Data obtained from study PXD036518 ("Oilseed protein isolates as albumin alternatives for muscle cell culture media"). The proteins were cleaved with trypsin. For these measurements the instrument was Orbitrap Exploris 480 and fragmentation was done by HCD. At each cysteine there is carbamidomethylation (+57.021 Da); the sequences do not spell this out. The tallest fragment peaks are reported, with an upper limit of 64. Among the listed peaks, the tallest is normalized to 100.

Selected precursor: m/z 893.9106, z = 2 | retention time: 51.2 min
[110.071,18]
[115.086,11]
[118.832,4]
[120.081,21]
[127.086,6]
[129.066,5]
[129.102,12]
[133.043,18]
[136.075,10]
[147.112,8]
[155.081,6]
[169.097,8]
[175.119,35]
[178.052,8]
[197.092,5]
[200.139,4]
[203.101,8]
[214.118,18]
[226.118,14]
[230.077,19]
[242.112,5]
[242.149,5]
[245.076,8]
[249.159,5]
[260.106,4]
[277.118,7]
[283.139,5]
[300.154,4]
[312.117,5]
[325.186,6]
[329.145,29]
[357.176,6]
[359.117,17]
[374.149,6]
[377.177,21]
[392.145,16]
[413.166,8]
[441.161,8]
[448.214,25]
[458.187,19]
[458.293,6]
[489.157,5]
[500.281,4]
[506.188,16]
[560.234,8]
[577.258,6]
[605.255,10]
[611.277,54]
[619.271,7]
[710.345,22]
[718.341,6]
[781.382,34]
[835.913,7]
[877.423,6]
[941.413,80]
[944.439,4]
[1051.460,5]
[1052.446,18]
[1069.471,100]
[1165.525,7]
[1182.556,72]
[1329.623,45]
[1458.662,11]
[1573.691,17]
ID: VNDEFLQCAVYASDR
Conf.: 99%
Runners-up: none close
PTMs: only the fixed ones
Elemental formula: C76H115N21O27S
Monoisotopic mass: 1785.7992 Da
Mass error: +4.2 ppm
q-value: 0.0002
Neutral mass: 1785.807 Da
Order not fixed by the main ion series: V1-N2, S13-D14
Labelled peaks: 175.119 is y1, 377.177 is y3, 448.214 is y4, 611.277 is y5, 710.345 is y6, 781.382 is y7, 941.413 is y8, 1069.471 is y9, 1182.556 is y10, 1329.623 is y11, 1458.662 is y12, 1573.691 is y13, 214.118 is b2, 329.145 is b3, 458.187 is b4, 605.255 is b5, 718.341 is b6, 1051.460 is y9-18, 1052.446 is y9-17, 1165.525 is y10-17, 197.092 is b2-17, 312.117 is b3-17, 441.161 is b4-17, 577.258 is a5, 230.077 is internal-ND, 242.149 is internal-LQ, 245.076 is internal-DE, 277.118 is internal-EF, 359.117 is internal-NDE, 392.145 is internal-DEF, 506.188 is internal-NDEF, 120.081 is immonium F, 133.043 is immonium C(cam), 136.075 is immonium Y